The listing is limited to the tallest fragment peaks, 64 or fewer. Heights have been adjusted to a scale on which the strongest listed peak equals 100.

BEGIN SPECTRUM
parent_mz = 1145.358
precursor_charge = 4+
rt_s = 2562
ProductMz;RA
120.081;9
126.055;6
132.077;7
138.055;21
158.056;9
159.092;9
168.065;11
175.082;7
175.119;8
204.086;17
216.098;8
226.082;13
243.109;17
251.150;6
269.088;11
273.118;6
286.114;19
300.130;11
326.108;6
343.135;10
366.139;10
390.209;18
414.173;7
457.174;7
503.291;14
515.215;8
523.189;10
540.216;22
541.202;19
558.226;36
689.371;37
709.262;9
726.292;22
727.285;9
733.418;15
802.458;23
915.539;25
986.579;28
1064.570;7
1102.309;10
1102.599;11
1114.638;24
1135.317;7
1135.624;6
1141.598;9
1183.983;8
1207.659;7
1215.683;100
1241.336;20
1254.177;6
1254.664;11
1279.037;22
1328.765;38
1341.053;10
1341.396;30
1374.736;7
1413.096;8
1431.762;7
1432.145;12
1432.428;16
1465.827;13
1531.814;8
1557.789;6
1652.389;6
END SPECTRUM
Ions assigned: 1215.683 (y10); 1328.765 (y11); 689.371 (y5); 558.226 (b5); 1341.396 (y34+++ isotope); 986.579 (y8); 915.539 (y7); 1114.638 (y9); 802.458 (y6); 1279.037 (y33+++); 540.216 (b5-H2O); 726.292 (b6-H2O); 1241.336 (y32+++); 286.114 (b2); 541.202 (b5-NH3); 390.209 (y3); 733.418 (y12++); 503.291 (y4); 1465.827 (y12); 269.088 (b2-NH3); 300.130 (internal QGN); 343.135 (b3); 1341.053 (y34+++); 158.056 (b1); 120.081 (F immonium); 727.285 (b6-NH3); 159.092 (W immonium); 216.098 (internal NT); 1183.983 (y30+++); 175.119 (y1); 1531.814 (y26++); 1207.659 (y31+++); 457.174 (b4); 1374.736 (y35+++); 1431.762 (y37+++); 326.108 (b3-NH3); 273.118 (internal GNT); 1652.389 (y28++); 251.150 (internal HI)
Interpretation: [Carbamyl]-NQGNTWLTAFVLKTFAQARAYIFIDEAHITQALIWLSQR, probability 0.90
PTMs: carbamylation on the N-terminus
Molecular formula: C212H321N57O57
Theoretical neutral mass: 4577.3972 Da
Share of listed intensity explained: 73%
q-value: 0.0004
Protein's organism: Homo sapiens

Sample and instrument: Sample organism: Homo sapiens. Enzyme: trypsin. Tandem mass spectra were obtained on Q Exactive HF by means of HCD fragmentation.